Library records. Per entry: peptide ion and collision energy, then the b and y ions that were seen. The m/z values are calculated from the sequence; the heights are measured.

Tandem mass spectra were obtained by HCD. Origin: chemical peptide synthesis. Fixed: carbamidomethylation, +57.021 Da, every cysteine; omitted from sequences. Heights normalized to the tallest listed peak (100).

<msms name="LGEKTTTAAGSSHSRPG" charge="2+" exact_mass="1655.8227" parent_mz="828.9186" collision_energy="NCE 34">
<moz>173.09 300.16 529.30 553.28 630.35 679.34 727.35 784.37 855.41 926.44 1027.49 1128.54 1229.59</moz>
<h>9 17 26 12 16 28 12 51 64 56 58 69 100</h>
<ann>"y2" "b3" "b5" "y5" "b6" "y14(2+)" "y7" "y8" "y9" "y10" "y11" "y12" "y13"</ann>
</msms>

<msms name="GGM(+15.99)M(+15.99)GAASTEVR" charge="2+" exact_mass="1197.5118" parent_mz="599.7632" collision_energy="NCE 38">
<moz>115.05 175.12 262.09 274.19 331.68 403.23 409.12 466.14 469.22 504.28 537.18 542.74 591.31 608.22 662.35 733.38 790.41 937.44</moz>
<h>3 50 100 94 1 13 7 2 5 20 2 2 54 1 75 33 92 14</h>
<ann>"b2" "y1" "b3" "y2" "y6(2+)" "y3" "b4" "b5" "y9(2+)" "y4" "b6" "y10(2+)" "y5" "b7" "y6" "y7" "y8" "y9"</ann>
</msms>

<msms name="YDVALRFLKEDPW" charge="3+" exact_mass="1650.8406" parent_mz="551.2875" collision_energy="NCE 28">
<moz>205.10 279.10 302.15 359.70 378.17 417.18 449.20 545.79 602.33 618.34 637.85 674.31 675.86 687.38 718.39 724.38 744.90 787.40 934.47 978.54 1090.57</moz>
<h>5 40 57 1 5 5 1 3 11 1 48 3 12 100 1 3 85 1 1 1 1</h>
<ann>"y1" "b2" "y2" "b6(2+)" "b3" "y3" "b4" "y8(2+)" "y9(2+)" "b10(2+)" "y10(2+)" "y5" "b11(2+)" "y11(2+)" "b6" "b12(2+)" "y12(2+)" "y6" "y7" "b8" "y8"</ann>
</msms>

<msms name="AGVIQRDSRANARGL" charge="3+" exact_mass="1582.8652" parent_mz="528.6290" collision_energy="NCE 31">
<moz>132.10 189.12 228.13 341.22 370.71 414.22 416.26 422.74 480.25 492.27 530.30 584.81 601.34 698.38 740.40</moz>
<h>1 1 1 1 1 1 1 100 1 2 1 1 2 1 37</h>
<ann>"y1" "y2" "b3" "b4" "b7(2+)" "b8(2+)" "y4" "y8(2+)" "y9(2+)" "b9(2+)" "y5" "b11(2+)" "y6" "b13(2+)" "b7"</ann>
</msms>

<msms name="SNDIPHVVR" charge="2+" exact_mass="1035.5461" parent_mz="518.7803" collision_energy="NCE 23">
<moz>175.12 202.08 274.19 304.19 317.11 360.73 418.24 430.19 607.37 720.45 835.48</moz>
<h>16 6 6 8 52 5 6 17 100 4 9</h>
<ann>"y1" "b2" "y2" "y5(2+)" "b3" "y6(2+)" "y7(2+)" "b4" "y5" "y6" "y7"</ann>
</msms>

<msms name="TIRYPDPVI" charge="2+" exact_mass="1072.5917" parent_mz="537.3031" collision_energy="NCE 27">
<moz>132.10 215.14 231.17 328.22 371.24 373.70 422.22 471.76 534.30 631.36 746.38 843.44 859.47 942.50</moz>
<h>16 3 4 10 2 21 82 12 4 1 100 43 9 33</h>
<ann>"y1" "b2" "y2" "y3" "b3" "b6(2+)" "b7(2+)" "b8(2+)" "b4" "b5" "b6" "b7" "y7" "b8"</ann>
</msms>